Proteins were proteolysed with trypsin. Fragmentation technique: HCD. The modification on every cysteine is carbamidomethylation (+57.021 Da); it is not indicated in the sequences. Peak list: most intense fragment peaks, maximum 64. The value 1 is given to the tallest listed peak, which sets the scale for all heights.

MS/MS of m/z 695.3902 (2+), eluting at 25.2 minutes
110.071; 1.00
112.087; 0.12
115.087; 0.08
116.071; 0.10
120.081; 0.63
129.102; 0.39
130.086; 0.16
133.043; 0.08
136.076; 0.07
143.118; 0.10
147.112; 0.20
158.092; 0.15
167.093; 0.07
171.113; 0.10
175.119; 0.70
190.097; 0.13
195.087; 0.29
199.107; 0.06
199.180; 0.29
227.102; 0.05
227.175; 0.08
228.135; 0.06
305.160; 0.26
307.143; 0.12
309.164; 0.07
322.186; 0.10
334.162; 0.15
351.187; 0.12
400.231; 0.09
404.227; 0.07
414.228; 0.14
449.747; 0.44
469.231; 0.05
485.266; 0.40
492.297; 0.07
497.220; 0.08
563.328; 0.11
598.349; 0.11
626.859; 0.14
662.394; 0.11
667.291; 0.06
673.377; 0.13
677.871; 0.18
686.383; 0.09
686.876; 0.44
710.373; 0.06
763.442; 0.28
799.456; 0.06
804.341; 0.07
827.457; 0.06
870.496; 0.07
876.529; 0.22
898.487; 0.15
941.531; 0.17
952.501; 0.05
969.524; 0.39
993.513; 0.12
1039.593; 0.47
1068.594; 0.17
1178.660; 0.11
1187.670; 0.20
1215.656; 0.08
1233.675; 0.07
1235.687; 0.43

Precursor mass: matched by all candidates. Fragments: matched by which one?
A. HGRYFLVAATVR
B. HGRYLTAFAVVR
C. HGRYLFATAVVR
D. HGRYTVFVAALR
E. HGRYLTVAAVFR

Answer: E
Counting the matched b and y ions gives 8 for A, 10 for B, 9 for C, 8 for D and 20 for E.

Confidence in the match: 0.99
Peaks accounted for: {"imm. H": 110.07, "y1": 175.12, "imm. F": 120.08, "y9": 1039.59, "p-NH3(2+)": 686.88, "b8(2+)": 449.75, "y11-NH3": 1235.69, "b9(2+)": 485.27, "b9": 969.52, "b2": 195.09, "y7": 763.44, "y2-NH3": 305.16, "y8": 876.53, "a11": 1187.67, "a9": 941.53, "b10": 1068.59, "y1-NH3": 158.09, "b8": 898.49, "b3-NH3": 334.16, "y11(2+)": 626.86, "b7(2+)": 414.23, "imm. R-NH3": 112.09, "b3": 351.19, "y10-NH3": 1178.66, "y10(2+)": 598.35, "y6": 662.39, "y5": 563.33, "internal VA": 171.11, "y2": 322.19, "internal VA-CO": 143.12, "p-H2O(2+)": 686.38, "b11": 1215.66, "b4-NH3": 497.22, "imm. Y": 136.08, "a8": 870.50, "y3-NH3": 404.23, "a2": 167.09, "y4": 492.30, "b7": 827.46, "b6-H2O": 710.37, "a7": 799.46, "b9-NH3": 952.50}